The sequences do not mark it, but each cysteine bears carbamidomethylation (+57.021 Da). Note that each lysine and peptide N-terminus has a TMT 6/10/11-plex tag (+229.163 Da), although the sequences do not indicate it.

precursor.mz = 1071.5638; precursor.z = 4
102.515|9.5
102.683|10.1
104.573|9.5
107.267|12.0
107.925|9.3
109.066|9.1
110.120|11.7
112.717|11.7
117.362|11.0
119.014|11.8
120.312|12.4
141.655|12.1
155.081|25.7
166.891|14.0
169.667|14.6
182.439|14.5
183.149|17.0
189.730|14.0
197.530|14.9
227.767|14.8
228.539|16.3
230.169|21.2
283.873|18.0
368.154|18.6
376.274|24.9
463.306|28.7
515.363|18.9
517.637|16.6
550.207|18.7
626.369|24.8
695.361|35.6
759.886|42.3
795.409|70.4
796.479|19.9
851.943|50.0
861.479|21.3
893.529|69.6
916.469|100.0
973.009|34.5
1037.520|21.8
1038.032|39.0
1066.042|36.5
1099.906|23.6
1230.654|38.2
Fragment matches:
376.274	y1 +K
463.306	y2 +S
626.369	y3 +Y
796.479	y5 +GL
893.529	y6 +P
1230.654	y9 +YSS
695.361	b8++
759.886	b9++ +E
795.409	b10++ +A
851.943	b11++ +L
916.469	b12++ +E
973.009	b13++ +L
1037.520	b14++ +E
1066.042	b15++ +G
155.081	int GP
230.169	cleaved tag
Call: KLDDQSEDEALELEGPLITPGSGSIYSSPGLYSK [strong]
Molecular formula: C181[13C]12H307N40[15N]3O65; Intensity explained: 60%; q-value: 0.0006; Protein: PH domain-containing protein (FERMT2, A0ABI7WSM4); Taxon: Felis catus; Observed mass: 4282.226 Da; Stretches of unproven order: K1-D8, P16-I25, Y26-S28, G30-L31

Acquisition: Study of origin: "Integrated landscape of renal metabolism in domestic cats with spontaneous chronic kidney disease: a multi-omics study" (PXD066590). Taxonomy: Felis catus. The sample: material: kidney cortex. The digesting enzyme was trypsin. Acquisition was done on Orbitrap Fusion Lumos.